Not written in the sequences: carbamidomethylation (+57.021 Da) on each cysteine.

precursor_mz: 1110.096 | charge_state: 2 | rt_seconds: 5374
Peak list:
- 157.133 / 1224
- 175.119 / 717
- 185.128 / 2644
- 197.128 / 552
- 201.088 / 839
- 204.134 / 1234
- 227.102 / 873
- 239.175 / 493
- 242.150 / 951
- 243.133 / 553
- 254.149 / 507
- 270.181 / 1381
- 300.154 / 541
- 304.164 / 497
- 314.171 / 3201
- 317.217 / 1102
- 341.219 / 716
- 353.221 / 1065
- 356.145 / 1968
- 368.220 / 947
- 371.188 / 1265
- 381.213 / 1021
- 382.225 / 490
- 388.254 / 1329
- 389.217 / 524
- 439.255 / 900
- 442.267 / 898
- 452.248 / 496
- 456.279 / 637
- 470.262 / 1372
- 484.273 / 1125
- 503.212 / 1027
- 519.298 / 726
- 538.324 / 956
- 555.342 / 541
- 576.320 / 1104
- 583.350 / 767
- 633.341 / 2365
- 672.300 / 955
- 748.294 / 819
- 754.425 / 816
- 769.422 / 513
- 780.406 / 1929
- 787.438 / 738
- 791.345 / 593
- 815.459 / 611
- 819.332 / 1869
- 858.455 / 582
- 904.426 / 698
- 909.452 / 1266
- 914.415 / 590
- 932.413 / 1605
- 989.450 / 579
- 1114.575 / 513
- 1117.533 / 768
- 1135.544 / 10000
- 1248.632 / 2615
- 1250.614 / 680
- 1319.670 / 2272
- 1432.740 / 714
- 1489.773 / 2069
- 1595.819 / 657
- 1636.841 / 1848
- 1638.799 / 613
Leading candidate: LAELGVFGLALPEEFGGMALGK
ID confidence: 0.99
Modifications: none
Chemical formula: C103H163N23O29S
Theoretical neutral mass: 2218.1708 Da
Matched intensity: 67%
Cleavages seen: 17 of 21
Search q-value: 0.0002
Protein: Acyl-CoA dehydrogenase domain-containing protein (HYPDE_23628, N0B796)
Residues: 213-234
Neutral mass: 2218.177 Da
Peak identities: 1135.544 = y11, 314.171 = b3, 185.128 = b2, 1248.632 = y12, 633.341 = y7, 1319.670 = y13, 1489.773 = y15, 356.145 = int(PEE), 780.406 = y8, 1636.841 = y16, 270.181 = int(LGV), 388.254 = y4, 909.452 = y9, 204.134 = y2, 157.133 = a2, 484.273 = b5, 576.320 = y6, 317.217 = y3, 503.212 = int(PEEF), 242.150 = int(GLA), 227.102 = int(PE), 201.088 = int(AE), 1117.533 = y11-18, 583.350 = b6, 787.438 = b8, 519.298 = y5, 1432.740 = y14, 456.279 = a5, 243.133 = int(EL), 300.154 = int(ELG), 389.217 = int(FGLA), 769.422 = b8-18, 304.164 = int(GVF)

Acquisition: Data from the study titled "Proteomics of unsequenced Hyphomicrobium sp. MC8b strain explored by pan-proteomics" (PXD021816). Species of origin: Hyphomicrobium sp. MC8b. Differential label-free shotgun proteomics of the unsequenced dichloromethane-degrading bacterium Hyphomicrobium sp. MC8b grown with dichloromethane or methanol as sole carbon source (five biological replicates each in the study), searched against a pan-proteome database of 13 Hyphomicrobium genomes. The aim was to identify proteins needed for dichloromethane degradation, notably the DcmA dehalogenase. Conditions of this sample: strain: MC8b; material: cells; medium: mineral minimal medium; time: exponential phase; genome: PRJEB40967. The protease used was trypsin. Spectrometer: Q Exactive HF.